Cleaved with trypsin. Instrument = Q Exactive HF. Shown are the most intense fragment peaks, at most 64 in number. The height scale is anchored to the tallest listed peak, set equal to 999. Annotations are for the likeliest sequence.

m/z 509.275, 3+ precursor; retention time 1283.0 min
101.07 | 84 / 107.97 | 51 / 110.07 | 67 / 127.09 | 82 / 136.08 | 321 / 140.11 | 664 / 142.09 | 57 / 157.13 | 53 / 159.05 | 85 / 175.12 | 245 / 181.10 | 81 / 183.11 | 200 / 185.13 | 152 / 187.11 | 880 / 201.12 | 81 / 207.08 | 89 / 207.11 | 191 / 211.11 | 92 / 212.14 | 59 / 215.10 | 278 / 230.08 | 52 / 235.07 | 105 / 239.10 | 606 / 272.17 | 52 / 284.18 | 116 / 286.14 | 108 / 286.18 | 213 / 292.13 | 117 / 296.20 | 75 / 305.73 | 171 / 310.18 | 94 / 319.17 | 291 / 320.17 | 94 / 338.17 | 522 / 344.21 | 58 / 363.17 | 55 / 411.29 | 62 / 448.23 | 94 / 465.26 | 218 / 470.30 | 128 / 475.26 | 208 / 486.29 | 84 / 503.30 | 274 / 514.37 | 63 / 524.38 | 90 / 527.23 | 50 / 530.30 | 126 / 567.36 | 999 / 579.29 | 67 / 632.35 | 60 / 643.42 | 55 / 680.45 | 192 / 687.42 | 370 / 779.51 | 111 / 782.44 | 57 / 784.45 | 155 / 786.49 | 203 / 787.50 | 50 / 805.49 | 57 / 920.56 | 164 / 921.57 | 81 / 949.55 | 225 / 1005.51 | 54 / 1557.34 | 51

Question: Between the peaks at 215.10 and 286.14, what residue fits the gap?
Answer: Observed difference: 71.04. Matching residue: alanine (A). Residue mass: 71.04.

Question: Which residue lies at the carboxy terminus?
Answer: The residue is arginine (R).

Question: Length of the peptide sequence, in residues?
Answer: Length: 12 residues.

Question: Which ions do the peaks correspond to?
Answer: 175.12: y1, 319.17: y3, 503.30: y4, 687.42: y5, 344.21: y5^2+, 786.49: y6, 949.55: y7, 215.10: b2, 286.14: b3, 530.30: y8-H2O^2+, 1005.51: b8-H2O, 187.11: a2, 363.17: int AYQ, 101.07: immonium Q, 136.08: immonium Y

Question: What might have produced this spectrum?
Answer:
- DVAYQYVK[Propionyl]K[Propionyl]GSR | 90%

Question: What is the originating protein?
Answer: Single-stranded DNA-binding protein, mitochondrial (SSBP1, Q04837), residues 96 to 107.